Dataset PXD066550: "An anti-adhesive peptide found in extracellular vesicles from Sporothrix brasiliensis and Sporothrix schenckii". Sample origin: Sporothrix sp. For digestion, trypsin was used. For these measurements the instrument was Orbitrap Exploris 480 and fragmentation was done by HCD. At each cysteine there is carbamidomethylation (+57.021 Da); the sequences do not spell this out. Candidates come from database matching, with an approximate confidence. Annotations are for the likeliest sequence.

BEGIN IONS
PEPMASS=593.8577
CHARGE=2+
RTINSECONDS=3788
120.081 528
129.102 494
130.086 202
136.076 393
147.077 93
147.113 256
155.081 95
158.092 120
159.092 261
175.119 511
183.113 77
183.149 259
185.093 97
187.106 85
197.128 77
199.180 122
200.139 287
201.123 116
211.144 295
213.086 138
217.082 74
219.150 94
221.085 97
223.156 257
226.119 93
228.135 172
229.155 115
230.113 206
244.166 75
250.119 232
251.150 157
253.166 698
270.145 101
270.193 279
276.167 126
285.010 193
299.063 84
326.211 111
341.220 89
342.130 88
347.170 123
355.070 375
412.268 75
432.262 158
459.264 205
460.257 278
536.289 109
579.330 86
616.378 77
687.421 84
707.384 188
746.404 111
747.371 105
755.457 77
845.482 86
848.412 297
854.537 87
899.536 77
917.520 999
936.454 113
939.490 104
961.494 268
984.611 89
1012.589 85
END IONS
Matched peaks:
mz,ion
175.119,y1 +R
432.262,y4 +VSA
579.330,y5 +F
707.384,y6 +Q
917.520,y8 +PL
459.264,y8++
270.193,b2 +LR
755.457,b6
1012.589,b9 +VSA
158.092,y1-NH3
253.166,b2-NH3
120.081,imm. F
Possible identities:
* LRPLQFVSAR, probability 0.99
Chemical formula: C54H91N17O13
Error: +2.2 ppm
Explained intensity: 33%
Specificity: one end was not made by the enzyme
Residues the ladder does not order: L1-R2, P3-L4, V7-A9